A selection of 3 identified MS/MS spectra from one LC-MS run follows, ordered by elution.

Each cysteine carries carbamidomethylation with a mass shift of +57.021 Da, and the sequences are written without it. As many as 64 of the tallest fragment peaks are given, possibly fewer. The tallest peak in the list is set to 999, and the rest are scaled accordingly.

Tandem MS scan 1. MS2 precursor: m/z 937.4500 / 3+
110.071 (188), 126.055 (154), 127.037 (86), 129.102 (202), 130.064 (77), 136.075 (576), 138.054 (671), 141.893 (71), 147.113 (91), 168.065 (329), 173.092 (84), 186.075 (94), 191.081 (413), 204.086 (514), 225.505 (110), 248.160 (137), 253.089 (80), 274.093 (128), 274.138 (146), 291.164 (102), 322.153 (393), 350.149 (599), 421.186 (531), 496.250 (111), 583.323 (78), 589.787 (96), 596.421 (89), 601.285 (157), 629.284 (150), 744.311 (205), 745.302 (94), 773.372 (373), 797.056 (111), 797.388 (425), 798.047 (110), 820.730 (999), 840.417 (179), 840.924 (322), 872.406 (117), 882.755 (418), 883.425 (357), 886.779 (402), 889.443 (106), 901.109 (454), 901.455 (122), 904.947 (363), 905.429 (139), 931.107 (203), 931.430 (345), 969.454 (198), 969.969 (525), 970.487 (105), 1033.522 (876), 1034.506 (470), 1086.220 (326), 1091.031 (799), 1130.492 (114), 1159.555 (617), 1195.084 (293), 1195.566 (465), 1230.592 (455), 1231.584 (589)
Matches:
- YWAAHDKEEAANRVQVTSQEYSAR picked at isotope +1	fairly high, 90%
Taxon: Homo sapiens; Order taken from the database: A10-E20, Y21-R24
Peak labels: immonium H = 110.071, immonium Y = 136.075, a2 = 322.153, b2 = 350.149, b3 = 421.186, y4 = 496.250, a5 = 601.285, b5 = 629.284, b6 = 744.311, y21+++ = 797.056, y21+++ M+1 = 797.388, y22+++ = 820.730, y15++ = 840.417, y15++ M+1 = 840.924, b7 = 872.406, y23+++ = 882.755, y16++ = 904.947, parent-H2O+++ = 931.107, parent-NH3+++ = 931.430, y17++ = 969.454, y18++ = 1033.522, y19++ = 1091.031, b9 = 1130.492, y20++ = 1159.555, y21++ = 1195.084, y22++ = 1230.592

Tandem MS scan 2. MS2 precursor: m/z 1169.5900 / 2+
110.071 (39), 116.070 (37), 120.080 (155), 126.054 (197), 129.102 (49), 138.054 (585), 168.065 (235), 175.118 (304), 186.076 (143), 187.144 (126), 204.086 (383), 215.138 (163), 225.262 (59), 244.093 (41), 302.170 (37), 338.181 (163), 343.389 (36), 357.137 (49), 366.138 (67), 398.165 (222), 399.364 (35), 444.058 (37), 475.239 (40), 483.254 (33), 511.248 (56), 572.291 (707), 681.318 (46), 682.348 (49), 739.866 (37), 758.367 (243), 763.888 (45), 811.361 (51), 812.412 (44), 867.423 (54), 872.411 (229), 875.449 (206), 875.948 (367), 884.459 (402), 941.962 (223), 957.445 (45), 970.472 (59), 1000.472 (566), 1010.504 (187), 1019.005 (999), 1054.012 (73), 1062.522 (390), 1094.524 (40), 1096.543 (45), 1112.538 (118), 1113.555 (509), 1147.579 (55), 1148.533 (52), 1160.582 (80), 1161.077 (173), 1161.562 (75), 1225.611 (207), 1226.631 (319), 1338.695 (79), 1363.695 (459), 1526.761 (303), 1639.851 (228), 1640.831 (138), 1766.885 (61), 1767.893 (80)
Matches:
- TLSPGN[+0.9840]QLYHLIQNWPHYR	high, 98%
Taxon: Homo sapiens; Order taken from the database: T1-L2
Peak labels: immonium H = 110.071, y1 = 175.118, a2 = 187.144, b2 = 215.138, internal N[+0.9840]Q = 244.093, b3 = 302.170, y2 = 338.181, internal SPGN[+0.9840] = 357.137, internal PGN[+0.9840]Q = 398.165, y3 = 475.239, internal PGN[+0.9840]QL = 511.248, y4 = 572.291, b7-H2O = 681.318, y10++ = 682.348, y5 = 758.367, y11++ = 763.888, b8 = 812.412, y6 = 872.411, y13-NH3++ = 875.948, y13++ = 884.459, y14++ = 941.962, y15++ = 970.472, y7 = 1000.472, y16-NH3++ = 1010.504, y16++ = 1019.005, y17-NH3++ = 1054.012, y17++ = 1062.522, b10-H2O = 1094.524, y8-NH3 = 1096.543, b10 = 1112.538, y8 = 1113.555, parent-H2O++ = 1160.582, parent-NH3++ = 1161.077, b11 = 1225.611, y9 = 1226.631, b12 = 1338.695, y10 = 1363.695, y11 = 1526.761, y12 = 1639.851, b15 = 1766.885, y13 = 1767.893

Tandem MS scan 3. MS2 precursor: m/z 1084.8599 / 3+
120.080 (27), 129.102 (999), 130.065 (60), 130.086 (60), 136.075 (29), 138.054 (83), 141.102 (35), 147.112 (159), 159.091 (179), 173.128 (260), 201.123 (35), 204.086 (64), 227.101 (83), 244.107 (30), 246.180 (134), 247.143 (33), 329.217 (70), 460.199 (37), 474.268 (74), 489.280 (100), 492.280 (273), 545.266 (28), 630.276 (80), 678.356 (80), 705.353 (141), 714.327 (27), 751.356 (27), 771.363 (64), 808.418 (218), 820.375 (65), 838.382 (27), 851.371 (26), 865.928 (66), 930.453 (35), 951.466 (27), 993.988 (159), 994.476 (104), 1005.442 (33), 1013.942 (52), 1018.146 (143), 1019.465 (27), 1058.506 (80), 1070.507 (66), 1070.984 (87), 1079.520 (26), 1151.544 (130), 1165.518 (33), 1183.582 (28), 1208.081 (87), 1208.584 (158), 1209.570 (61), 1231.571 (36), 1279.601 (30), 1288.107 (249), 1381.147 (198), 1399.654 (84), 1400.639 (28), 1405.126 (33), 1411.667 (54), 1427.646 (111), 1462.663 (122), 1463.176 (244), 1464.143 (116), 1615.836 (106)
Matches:
- SIKYWCLWEGAQN[+0.9840]GRCPLLVDSEGWVK	high, 99%
Taxon: Homo sapiens; Order taken from the database: S1-I2, G10-Q12, G14-V20, S22-E23, G24-W25
Peak labels: y1-H2O = 129.102, y1-NH3 = 130.086, immonium Y = 136.075, y1 = 147.112, immonium W = 159.091, a2 = 173.128, b2 = 201.123, internal GW = 244.107, y2 = 246.180, b3 = 329.217, internal WCL = 460.199, b4-H2O = 474.268, y4 = 489.280, b4 = 492.280, b5 = 678.356, y6 = 705.353, y14++ = 808.418, y7 = 820.375, b6 = 838.382, y15++ = 865.928, b7 = 951.466, y18++ = 993.988, y25+++ = 1018.146, y19++ = 1058.506, y20++ = 1151.544, y21++ = 1208.081, b20-NH3++ = 1208.584, y22-NH3++ = 1279.601, y22++ = 1288.107, y23++ = 1381.147, y24++ = 1462.663, y24++ M+1 = 1463.176, y14 = 1615.836

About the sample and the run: The sample was sourced from Homo sapiens. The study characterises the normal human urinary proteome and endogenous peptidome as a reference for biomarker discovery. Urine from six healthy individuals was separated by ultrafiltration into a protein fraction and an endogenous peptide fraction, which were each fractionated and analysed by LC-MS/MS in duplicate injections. Acquired with HCD fragmentation.